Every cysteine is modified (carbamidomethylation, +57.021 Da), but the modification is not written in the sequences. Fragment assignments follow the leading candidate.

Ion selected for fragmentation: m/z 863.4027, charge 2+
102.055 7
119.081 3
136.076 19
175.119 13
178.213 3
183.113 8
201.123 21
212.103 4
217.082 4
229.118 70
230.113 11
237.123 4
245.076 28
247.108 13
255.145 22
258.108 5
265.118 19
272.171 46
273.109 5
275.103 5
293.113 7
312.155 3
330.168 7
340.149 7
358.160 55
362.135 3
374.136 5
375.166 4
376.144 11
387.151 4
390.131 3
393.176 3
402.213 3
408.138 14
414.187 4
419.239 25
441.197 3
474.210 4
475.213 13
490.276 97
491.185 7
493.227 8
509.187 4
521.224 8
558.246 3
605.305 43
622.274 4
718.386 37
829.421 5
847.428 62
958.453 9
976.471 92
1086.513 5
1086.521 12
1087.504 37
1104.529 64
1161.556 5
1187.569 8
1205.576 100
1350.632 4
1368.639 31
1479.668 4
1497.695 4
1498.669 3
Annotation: 102.055 = imm. E | 136.076 = imm. Y | 175.119 = y1 | 201.123 = a2 | 212.103 = internal-TQ-H2O | 217.082 = internal-DE-CO | 229.118 = b2 | 230.113 = internal-TQ | 237.123 = internal-YT-CO | 245.076 = internal-DE | 247.108 = internal-YT-H2O | 255.145 = y2-NH3 | 258.108 = internal-QE | 265.118 = internal-YT | 272.171 = y2 | 275.103 = internal-EY-H2O | 293.113 = internal-EY | 330.168 = a3 | 340.149 = b3-H2O | 358.160 = b3 | 375.166 = internal-YTQ-H2O | 387.151 = internal-QEE | 390.131 = internal-DEY-H2O | 393.176 = internal-YTQ | 402.213 = y3-NH3 | 408.138 = internal-DEY | 419.239 = y3 | 490.276 = y4 | 493.227 = a4 | 509.187 = internal-DEYT | 521.224 = b4 | 605.305 = y5 | 622.274 = b5 | 718.386 = y6 | 829.421 = y7-H2O | 847.428 = y7 | 958.453 = y8-H2O | 976.471 = y8 | 1086.521 = y9-H2O | 1087.504 = y9-NH3 | 1104.529 = y9 | 1187.569 = y10-H2O | 1205.576 = y10 | 1350.632 = y11-H2O | 1368.639 = y11 | 1479.668 = y12-H2O | 1497.695 = y12
Leading candidate: LDEYTQEEIDAFPR
Probability correct: 99%
PTMs: none | Elemental formula: C76H112N18O28 | Error: +0.9 ppm | Share of listed intensity explained: 92% | Cleavages seen: 12 of 13 | Order not shown by the fragments: L1-D2

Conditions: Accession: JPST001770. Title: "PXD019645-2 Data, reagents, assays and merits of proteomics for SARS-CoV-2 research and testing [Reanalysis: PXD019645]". Proteolytic enzyme: trypsin. Spectra were acquired on Orbitrap Fusion Lumos.